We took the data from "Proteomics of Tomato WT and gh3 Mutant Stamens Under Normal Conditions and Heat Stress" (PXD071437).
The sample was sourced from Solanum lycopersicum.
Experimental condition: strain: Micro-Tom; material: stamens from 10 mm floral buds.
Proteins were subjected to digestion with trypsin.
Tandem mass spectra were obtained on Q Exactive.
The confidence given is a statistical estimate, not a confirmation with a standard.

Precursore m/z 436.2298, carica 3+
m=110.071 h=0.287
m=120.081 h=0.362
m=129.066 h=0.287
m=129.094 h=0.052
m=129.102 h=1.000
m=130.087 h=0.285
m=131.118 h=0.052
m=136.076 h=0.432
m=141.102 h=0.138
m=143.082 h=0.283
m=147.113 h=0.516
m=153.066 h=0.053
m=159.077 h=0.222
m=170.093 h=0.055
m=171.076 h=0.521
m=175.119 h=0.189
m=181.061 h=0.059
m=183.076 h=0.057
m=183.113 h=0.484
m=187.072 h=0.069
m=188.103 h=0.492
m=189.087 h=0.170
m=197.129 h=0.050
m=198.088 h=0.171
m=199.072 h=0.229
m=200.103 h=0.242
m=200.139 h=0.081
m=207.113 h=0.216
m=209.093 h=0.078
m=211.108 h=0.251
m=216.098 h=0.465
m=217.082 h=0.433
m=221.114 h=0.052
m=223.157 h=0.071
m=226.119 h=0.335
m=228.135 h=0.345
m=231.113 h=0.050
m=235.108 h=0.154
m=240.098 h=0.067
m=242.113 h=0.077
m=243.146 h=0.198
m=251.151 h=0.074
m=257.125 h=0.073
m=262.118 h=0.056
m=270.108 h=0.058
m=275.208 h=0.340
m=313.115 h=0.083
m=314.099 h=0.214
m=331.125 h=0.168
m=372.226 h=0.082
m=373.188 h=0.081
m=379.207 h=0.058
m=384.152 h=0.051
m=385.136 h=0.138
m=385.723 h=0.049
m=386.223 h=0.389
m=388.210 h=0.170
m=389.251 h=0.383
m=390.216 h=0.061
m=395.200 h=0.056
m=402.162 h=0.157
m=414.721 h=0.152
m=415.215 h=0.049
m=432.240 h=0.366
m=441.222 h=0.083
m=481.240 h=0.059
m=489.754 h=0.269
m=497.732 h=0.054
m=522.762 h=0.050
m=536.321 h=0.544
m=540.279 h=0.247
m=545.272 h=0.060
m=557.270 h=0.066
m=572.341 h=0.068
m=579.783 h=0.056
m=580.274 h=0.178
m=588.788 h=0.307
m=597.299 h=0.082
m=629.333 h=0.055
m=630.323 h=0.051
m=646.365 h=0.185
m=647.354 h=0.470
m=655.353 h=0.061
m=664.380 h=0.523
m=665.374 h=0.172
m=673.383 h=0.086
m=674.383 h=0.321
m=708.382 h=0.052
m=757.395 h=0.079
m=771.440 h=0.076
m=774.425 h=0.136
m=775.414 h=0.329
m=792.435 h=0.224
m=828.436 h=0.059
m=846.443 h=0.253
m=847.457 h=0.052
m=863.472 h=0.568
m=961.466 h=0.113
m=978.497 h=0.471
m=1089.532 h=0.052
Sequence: INTDAQQFNKK
Confidence: firm
Other candidates: none in contention
Modified residues: none
Molecular formula: C56H91N17O19
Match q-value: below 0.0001
Protein: GDSL esterase/lipase APG (A0A3Q7FVV5)
Species: Solanum lycopersicum
Neutral mass: 1305.668 Da
Residues whose order the peaks leave open: none
Annotation: y1-H2O at 129.102 | y7 at 863.472 | y4 at 536.321 | y5 at 664.380 | y1 at 147.113 | y8 at 978.497 | y5-NH3 at 647.354 | y3 at 389.251 | y7^2+ at 432.240 | Imm-F at 120.081 | b2 at 228.135 | y2 at 275.208 | y6-NH3 at 775.414 | y10-NH3^2+ at 588.788 | y1-NH3 at 130.087 | y8^2+ at 489.754 | y7-NH3 at 846.443 | b2-NH3 at 211.108 | y9^2+ at 540.279 | y6 at 792.435 | y6-NH3^2+ at 388.210 | internal NTD at 331.125 | internal NTDA at 402.162 | y8-NH3 at 961.466 | internal NTD-H2O at 313.115 | y10^2+ at 597.299 | y3-NH3 at 372.226 | a2 at 200.139 | internal FNK at 390.216 | y8-NH3^2+ at 481.240